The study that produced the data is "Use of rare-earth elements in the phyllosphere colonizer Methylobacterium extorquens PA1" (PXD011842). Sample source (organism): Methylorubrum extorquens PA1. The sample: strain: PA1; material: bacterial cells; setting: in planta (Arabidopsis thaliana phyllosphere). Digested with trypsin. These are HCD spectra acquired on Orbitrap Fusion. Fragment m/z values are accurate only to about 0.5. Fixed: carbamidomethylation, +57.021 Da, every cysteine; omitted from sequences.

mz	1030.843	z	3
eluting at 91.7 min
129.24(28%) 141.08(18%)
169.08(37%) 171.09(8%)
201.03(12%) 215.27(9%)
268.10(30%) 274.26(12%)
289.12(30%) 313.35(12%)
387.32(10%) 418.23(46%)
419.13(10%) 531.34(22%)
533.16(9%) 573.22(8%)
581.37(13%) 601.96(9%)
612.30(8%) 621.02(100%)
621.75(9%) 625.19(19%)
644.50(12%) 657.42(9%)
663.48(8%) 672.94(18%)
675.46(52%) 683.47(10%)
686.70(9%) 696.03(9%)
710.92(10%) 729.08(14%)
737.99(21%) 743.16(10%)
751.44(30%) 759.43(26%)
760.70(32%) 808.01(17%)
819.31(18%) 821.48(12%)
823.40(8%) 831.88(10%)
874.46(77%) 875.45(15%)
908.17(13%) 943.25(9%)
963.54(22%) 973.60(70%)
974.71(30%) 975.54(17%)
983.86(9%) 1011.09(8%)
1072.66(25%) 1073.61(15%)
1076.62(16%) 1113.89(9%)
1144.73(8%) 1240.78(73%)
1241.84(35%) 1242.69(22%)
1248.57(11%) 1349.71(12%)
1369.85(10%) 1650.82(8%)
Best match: KIAEDDFGSLGDTSTLAEPAVVDDLIENR (0.99)
Formula: C132H212N34O51
Calculated monoisotopic mass: 3089.5041 Da
Intensity explained: 55%
Bond coverage: 16 of 28
Protein's organism: Methylorubrum extorquens
Neutral mass: 3089.507 Da
Residues whose order the peaks leave open: K1-A3, E4-S9, G11-D12, S14-L16, P19-A20, N28-R29
Interpreted peaks:
129.24(28%)[unknown] 141.08(18%)[unknown]
169.08(37%)[unknown] 171.09(8%)[unknown]
201.03(12%)[unknown] 215.27(9%)[unknown]
268.10(30%)[unknown] 274.26(12%)[unknown]
289.12(30%)[y2] 313.35(12%)[b3]
387.32(10%)[unknown] 418.23(46%)[y3]
419.13(10%)[y3 M+1] 531.34(22%)[y4]
533.16(9%)[unknown] 573.22(8%)[unknown]
581.37(13%)[unknown] 601.96(9%)[unknown]
612.30(8%)[unknown] 621.02(100%)[y11++]
621.75(9%)[unknown] 625.19(19%)[b12++]
644.50(12%)[y5] 657.42(9%)[unknown]
663.48(8%)[unknown] 672.94(18%)[unknown]
675.46(52%)[b13++] 683.47(10%)[unknown]
686.70(9%)[unknown] 696.03(9%)[unknown]
710.92(10%)[unknown] 729.08(14%)[unknown]
737.99(21%)[unknown] 743.16(10%)[unknown]
751.44(30%)[unknown] 759.43(26%)[y6]
760.70(32%)[unknown] 808.01(17%)[unknown]
819.31(18%)[unknown] 821.48(12%)[unknown]
823.40(8%)[unknown] 831.88(10%)[unknown]
874.46(77%)[y7] 875.45(15%)[y7 M+1]
908.17(13%)[unknown] 943.25(9%)[unknown]
963.54(22%)[b9] 973.60(70%)[y8]
974.71(30%)[unknown] 975.54(17%)[unknown]
983.86(9%)[unknown] 1011.09(8%)[unknown]
1072.66(25%)[y9] 1073.61(15%)[y9 M+1]
1076.62(16%)[b10] 1113.89(9%)[unknown]
1144.73(8%)[unknown] 1240.78(73%)[y11]
1241.84(35%)[y11 M+1] 1242.69(22%)[unknown]
1248.57(11%)[b12] 1349.71(12%)[b13]
1369.85(10%)[y12] 1650.82(8%)[b16]